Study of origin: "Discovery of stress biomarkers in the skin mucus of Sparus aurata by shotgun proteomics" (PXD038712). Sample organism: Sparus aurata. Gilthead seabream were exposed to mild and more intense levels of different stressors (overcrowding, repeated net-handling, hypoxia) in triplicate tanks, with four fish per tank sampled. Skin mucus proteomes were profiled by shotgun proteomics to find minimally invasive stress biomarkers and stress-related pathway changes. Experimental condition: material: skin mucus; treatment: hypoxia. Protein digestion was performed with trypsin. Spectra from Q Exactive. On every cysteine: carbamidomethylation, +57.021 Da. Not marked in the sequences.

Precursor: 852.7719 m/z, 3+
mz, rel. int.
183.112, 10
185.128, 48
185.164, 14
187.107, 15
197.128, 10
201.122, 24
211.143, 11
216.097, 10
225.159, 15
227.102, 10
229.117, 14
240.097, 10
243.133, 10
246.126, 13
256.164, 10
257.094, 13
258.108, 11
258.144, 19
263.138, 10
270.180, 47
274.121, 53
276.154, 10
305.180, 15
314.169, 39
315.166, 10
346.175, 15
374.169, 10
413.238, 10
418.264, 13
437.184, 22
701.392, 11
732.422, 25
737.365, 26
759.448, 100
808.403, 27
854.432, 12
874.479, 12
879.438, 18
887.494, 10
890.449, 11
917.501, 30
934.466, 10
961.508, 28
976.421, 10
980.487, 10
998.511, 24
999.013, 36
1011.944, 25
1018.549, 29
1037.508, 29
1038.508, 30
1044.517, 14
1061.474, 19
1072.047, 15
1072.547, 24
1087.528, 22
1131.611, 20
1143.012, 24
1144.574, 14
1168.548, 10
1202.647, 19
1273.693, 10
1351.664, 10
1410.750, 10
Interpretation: GLVISGYSPEHDVAGISDPFLQVR - 0.90
Modifications: none | Error: -3.2 ppm | Matched intensity: 21% | Backbone bonds with an ion: 7 of 23 | Protein's organism: Sparus aurata | Residues the ladder does not order: G1-V3, S5-S8, P9-V13, G15-I16, S17-D18, P19-R24
Fragment ions: 759.448 -> y6 | 270.180 -> b3 | 961.508 -> y8 | 1087.528 -> y20 2+ | 1131.611 -> y10 | 258.144 -> int(ISG) | 1202.647 -> y11 | 890.449 -> y16 2+